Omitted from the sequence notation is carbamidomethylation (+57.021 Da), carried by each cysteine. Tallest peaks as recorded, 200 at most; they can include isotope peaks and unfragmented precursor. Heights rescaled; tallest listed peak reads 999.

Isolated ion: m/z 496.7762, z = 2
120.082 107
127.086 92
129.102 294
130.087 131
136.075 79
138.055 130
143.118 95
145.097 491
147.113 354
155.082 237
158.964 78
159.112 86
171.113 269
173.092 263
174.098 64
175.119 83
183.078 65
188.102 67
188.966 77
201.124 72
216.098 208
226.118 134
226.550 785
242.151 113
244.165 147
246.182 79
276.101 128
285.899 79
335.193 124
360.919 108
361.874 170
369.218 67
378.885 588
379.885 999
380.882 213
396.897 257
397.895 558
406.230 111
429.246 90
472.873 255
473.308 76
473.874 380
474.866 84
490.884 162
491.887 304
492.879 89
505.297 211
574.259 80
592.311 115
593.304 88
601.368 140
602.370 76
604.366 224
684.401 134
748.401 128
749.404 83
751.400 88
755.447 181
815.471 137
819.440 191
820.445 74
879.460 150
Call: LGAM[Oxidation]VVATSK
Confidence in the match: almost certain
Other contenders: n/a
Formula: C42H77N11O14S | Monoisotopic mass: 991.5372 Da | Precursor mass error: +0.6 ppm | Intensity explained: 19% | Precursor neutral mass: 991.538 Da
Ion assignments: {"147.11": "y1", "129.10": "y1-18", "171.11": "b2", "604.37": "y6", "505.30": "y5", "879.46": "y9", "130.09": "y1-17", "335.19": "y3", "242.15": "b3", "406.23": "y4", "143.12": "a2", "751.40": "y7"}
Likely co-fragmented peptide: ATAM[Oxidation]QNLVK, 2+, precursor 496.27. Ions: b2 173.09, y2 246.18, y4 473.31, y5 601.37, y6 748.40, y7 819.44

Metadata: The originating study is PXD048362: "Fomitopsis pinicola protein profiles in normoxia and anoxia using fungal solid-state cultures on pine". The specimen is from Fomitopsis pinicola. Proteins were proteolysed with trypsin. The instrument in this experiment was Orbitrap Exploris 480.